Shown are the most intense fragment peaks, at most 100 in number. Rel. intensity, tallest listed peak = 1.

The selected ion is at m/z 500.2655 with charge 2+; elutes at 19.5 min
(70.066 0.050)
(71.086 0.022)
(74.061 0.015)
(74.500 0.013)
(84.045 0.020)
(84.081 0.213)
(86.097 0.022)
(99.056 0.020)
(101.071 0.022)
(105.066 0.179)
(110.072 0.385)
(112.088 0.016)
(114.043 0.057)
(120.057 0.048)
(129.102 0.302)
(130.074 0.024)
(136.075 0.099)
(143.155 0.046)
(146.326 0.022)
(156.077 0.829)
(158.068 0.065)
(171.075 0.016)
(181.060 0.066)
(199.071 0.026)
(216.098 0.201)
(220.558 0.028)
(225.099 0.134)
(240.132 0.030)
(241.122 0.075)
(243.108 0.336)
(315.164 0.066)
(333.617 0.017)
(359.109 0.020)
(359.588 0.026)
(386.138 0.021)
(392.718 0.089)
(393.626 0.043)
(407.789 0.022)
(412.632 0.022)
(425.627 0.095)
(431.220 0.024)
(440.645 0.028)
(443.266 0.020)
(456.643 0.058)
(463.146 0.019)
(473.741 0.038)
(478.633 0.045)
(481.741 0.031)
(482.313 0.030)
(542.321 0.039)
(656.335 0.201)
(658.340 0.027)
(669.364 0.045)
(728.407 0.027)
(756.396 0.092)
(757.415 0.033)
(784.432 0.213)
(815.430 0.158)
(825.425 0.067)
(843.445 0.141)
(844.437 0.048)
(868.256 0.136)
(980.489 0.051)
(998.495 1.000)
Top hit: SQKSNLVSH (prob. 0.99)
Modifications: none
Calculated mass: 998.5145 Da
Mass error: +1.9 ppm
Share of listed intensity explained: 45%
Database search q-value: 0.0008
Precursor neutral mass: 998.516 Da
Order taken from the database: S1-Q2, N5-L6
Fragment ions:
156.077 y1
243.108 y2
656.335 y6
784.432 y7
392.718 y7++
216.098 b2
431.220 b4
658.340 b6
757.415 b7
844.437 b8
225.099 y2-H2O
199.071 b2-NH3
315.164 int. SNL
84.045 imm. Q-NH3
84.081 imm. K-NH3
86.097 imm. L/I
101.071 imm. Q
110.072 imm. H

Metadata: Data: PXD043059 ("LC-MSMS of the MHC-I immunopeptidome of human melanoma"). The sample comes from Homo sapiens. Experimental condition: extract: MHC class I immunoprecipitated peptides. No digest: the peptides were measured without adding a protease. Which instrument? orbitrap.